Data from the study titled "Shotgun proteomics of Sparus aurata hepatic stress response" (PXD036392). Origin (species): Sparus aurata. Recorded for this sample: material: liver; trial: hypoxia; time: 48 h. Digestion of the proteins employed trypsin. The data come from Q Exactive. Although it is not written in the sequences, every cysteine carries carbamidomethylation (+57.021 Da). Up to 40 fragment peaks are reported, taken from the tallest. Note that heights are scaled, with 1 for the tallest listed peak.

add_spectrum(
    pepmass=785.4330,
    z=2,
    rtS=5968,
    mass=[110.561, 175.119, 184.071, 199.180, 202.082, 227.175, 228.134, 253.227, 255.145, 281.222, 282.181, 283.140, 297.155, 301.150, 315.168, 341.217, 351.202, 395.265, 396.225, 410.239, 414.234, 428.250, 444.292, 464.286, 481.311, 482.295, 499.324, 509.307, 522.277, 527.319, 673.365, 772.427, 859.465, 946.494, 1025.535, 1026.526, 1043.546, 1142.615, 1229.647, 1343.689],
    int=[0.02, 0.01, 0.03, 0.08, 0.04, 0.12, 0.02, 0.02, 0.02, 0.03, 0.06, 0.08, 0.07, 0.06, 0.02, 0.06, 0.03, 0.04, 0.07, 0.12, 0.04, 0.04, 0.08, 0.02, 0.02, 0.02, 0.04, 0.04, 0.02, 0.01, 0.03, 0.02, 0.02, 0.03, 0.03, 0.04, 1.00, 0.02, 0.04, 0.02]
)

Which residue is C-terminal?
Arginine, R.

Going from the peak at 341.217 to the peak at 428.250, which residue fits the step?
The observed gap, 87.033, agrees with the residue mass of serine (S), 87.032.

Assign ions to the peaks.
1043.546 (y(10)); 227.175 (b(2)); 410.239 (b(4)-H2O); 199.180 (a(2)); 444.292 (y(4)); 283.140 (internal NSV-H2O); 297.155 (internal LNS-H2O); 341.217 (b(3)); 301.150 (internal NSV); 428.250 (b(4)); 499.324 (a(5)); 509.307 (b(5)-H2O); 1026.526 (y(10)-NH3); 202.082 (internal NS); 1229.647 (y(12)); 414.234 (internal LNSV); 1025.535 (y(10)-H2O); 946.494 (y(9)); 673.365 (y(6)); 184.071 (internal NS-H2O); 228.134 (internal LN); 1343.689 (y(13)); 522.277 (y(10)^2); 772.427 (y(7)); 1142.615 (y(11)); 859.465 (y(8)); 315.168 (internal LNS); 175.119 (y(1)); 527.319 (b(5))

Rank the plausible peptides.
LLNSVPSSVNDVLGR - 99%

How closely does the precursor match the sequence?
m/z calculated: 785.4334. Resulting error: -0.5 ppm.

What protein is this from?
Glycerate kinase (GLYCTK, A0A671W8V3), residues 271 to 285.

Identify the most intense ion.
The ion y(10) gives the peak at m/z 1043.546; it corresponds to the last 10 residues (PSSVNDVLGR), charge 1+.